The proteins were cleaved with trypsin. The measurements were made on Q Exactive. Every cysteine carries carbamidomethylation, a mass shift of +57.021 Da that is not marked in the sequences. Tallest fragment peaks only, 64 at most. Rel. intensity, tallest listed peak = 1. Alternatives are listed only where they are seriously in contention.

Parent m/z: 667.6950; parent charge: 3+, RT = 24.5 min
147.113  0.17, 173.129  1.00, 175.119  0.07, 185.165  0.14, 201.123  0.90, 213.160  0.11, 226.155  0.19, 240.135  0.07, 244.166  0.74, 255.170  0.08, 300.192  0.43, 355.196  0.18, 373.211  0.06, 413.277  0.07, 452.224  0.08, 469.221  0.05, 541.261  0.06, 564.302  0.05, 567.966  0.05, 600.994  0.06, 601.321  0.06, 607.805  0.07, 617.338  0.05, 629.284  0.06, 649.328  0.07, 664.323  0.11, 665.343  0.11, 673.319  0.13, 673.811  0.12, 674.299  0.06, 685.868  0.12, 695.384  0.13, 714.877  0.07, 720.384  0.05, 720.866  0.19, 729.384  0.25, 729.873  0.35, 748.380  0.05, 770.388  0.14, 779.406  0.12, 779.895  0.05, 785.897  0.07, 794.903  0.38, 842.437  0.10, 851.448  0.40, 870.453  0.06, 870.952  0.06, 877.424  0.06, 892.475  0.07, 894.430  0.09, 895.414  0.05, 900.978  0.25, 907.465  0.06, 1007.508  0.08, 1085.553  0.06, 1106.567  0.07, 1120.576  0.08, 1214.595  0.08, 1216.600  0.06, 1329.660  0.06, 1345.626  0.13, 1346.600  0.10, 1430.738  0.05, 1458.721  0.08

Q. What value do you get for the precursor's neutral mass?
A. Neutral mass: 2000.063 Da; formula: (m/z − 1.00728) × 3.

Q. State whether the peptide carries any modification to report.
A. Negative.

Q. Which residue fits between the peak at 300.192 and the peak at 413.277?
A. The residue mass of leucine or isoleucine (L/I) is 113.084, which matches the gap of 113.085.

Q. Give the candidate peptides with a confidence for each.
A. SLVLMSHLGRPDGHKEPK
Estimated confidence: very high

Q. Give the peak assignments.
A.
- 147.11: y1
- 244.17: y2
- 373.21: y3
- 695.38: y6
- 907.47: y8
- 1120.58: y10
- 617.34: y11++
- 685.87: y12++
- 729.38: y13++
- 794.90: y14++
- 851.45: y15++
- 567.97: y15+++
- 900.98: y16++
- 600.99: y16+++
- 201.12: b2
- 300.19: b3
- 413.28: b4
- 226.16: y2-H2O
- 355.20: y3-H2O
- 720.38: y13-H2O++
- 720.87: y13-NH3++
- 785.90: y14-H2O++
- 842.44: y15-H2O++
- 892.48: y16-NH3++
- 870.45: b16-H2O++
- 870.95: b16-NH3++
- 173.13: a2
- 185.17: LV-CO internal
- 213.16: LV internal
- 452.22: GHKE internal
- 469.22: LMSH internal